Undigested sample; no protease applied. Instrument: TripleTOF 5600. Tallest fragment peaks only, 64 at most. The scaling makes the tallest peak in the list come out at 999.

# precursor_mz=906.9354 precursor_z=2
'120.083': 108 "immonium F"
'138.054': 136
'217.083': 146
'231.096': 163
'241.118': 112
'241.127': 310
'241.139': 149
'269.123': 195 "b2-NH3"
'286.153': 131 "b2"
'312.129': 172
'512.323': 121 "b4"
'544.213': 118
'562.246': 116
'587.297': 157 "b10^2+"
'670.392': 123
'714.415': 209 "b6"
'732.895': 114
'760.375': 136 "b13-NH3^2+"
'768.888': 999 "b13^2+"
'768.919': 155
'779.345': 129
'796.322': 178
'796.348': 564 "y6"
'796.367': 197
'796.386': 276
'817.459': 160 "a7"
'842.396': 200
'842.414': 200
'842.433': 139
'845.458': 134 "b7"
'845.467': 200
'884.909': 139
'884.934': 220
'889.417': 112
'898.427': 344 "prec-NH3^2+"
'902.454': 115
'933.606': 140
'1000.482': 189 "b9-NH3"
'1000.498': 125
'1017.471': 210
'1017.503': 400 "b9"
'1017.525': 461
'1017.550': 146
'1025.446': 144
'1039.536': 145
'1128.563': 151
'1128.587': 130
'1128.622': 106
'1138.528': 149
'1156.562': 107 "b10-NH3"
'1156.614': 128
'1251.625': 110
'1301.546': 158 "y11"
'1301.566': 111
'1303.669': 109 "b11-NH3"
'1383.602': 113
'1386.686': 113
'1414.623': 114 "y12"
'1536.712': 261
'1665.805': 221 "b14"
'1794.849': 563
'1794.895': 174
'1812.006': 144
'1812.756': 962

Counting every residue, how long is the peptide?
Its length is 15 residues.

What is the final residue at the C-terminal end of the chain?
The residue is glutamate (E).

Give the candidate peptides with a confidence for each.
RELLTTMGDRFTDEE
Est. probability: 99%

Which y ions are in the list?
y6, y11 and y12.

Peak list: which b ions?
b2, b4, b6, b7, b9, b10, b13 and b14.

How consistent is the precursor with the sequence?
theoretical_mz=906.9253; error=+11.2 ppm.